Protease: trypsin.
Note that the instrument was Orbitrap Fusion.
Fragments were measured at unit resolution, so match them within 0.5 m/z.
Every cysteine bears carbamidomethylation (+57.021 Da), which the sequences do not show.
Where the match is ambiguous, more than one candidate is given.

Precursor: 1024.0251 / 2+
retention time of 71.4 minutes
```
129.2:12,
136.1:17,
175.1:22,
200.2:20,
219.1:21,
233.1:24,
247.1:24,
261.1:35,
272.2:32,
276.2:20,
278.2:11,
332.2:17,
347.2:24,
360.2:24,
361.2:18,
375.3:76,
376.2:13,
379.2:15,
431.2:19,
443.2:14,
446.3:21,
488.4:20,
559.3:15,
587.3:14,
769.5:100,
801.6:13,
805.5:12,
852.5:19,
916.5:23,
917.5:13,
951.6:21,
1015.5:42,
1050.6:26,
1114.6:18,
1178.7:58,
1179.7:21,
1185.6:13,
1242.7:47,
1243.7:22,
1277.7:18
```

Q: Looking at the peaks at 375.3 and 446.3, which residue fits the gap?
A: For a gap of 71.0, the match is alanine (A), with residue mass 71.0.

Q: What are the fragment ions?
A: 175.1 y1+ | 272.2 y2+ | 769.5 y8+ | 1015.5 y10+ | 1114.6 y11+ | 1185.6 y12+ | 1242.7 y13+ | 801.6 y16++ | 247.1 b2+ | 375.3 b3+ | 446.3 b4+ | 805.5 b7+ | 219.1 a2+ | 347.2 a3+ | 916.5 y9+ or b9-NH3+ | 136.1 imm Y | 376.2 b3+ iso1 | 1243.7 y13+ iso1

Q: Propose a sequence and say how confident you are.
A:
  VFQAPYVGAVVM[+15.9949]PGGASQPR	0.99

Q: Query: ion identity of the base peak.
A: Ion: y8+. m/z: 769.5. Corresponds to the last 8 residues (PGGASQPR), charge 1+.

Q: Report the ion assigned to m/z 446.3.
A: The annotation at m/z 446.3 is b4+, which stands for the first 4 residues (VFQA), charge 1+.

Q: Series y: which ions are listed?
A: y1, y2, y8, y10, y11, y12, y13 and y16.

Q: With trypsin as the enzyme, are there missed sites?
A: Missed cleavages: none.